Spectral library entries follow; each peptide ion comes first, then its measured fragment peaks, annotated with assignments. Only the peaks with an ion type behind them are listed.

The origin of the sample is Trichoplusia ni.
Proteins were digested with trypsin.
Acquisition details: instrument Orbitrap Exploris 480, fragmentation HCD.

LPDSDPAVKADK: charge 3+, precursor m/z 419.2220
364.721   100 y7^2
415.148   86 int(PDSD)
728.435   68 y7
213.088   37 int(PD)
129.103   35 y1-18
461.275   30 y4
185.093   28 int(PD-28)
631.382   28 y6
381.530   27 y11^3
333.179   26 y3
560.344   25 y5
571.791   21 y11^2
147.114   20 y1
523.265   18 y10^2
169.098   17 int(PA)
582.329   16 int(PAVKAD)
1045.522   16 y10
130.087   15 y1-17
528.233   14 b5
930.493   13 y9
300.120   12 int(PDS)
141.103   12 int(PA-28)
583.240   11 int(PDSDPA)
262.141   11 y2
183.150   10 a2
185.057   10 int(DS-18)
175.073   9 int(DS-28)
268.167   9 int(PAV)
203.068   9 int(DS)
300.085   9 int(DSD-18)
355.715   8 y7-18^2
396.263   8 int(PAVK)
315.169   7 y3-18
422.234   7 y8^2
512.201   6 int(PDSDP)
443.265   6 y4-18
562.785   6 y11-18^2
467.300   6 int(PAVKA)
843.460   6 y8
465.752   6 y9^2
211.146   5 b2
318.096   5 int(DSD)
414.239   4 int(VKAD)
228.172   4 int(VK)
710.424   4 y7-18
542.333   3 y5-18
222.628   3 y4-17^2
282.110   3 int(PDS-18)
Est. probability: 0.99